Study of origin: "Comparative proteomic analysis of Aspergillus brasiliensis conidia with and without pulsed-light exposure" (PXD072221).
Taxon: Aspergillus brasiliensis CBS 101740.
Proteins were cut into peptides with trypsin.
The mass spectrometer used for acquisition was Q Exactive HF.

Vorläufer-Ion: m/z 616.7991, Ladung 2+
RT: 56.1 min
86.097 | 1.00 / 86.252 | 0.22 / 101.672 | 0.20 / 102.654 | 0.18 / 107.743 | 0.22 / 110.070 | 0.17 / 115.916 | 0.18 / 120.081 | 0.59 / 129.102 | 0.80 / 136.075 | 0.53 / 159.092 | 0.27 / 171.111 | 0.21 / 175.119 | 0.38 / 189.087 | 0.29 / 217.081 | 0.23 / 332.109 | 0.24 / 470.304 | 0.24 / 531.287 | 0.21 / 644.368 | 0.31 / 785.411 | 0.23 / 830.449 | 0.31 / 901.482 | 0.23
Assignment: SEDAWLENIR (prob. 99%)
Molecular formula: C53H81N15O19
Calculated monoisotopic mass: 1231.5833 Da
Precursor error: +0.3 ppm
Explained intensity: 48%
Cleavages seen: 6 of 9
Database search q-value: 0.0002
Protein: PRP1 splicing factor N-terminal domain-containing protein (ASPBRDRAFT_116606, A0A1L9UV42)
Protein positions: 341-350
Species: Aspergillus brasiliensis
Interpreted peaks:
imm L/I 86.097
y1 175.119
y5 644.368
y6 830.449
a2 189.087
imm W 159.092
b3 332.109
y7 901.482
b2 217.081
y4 531.287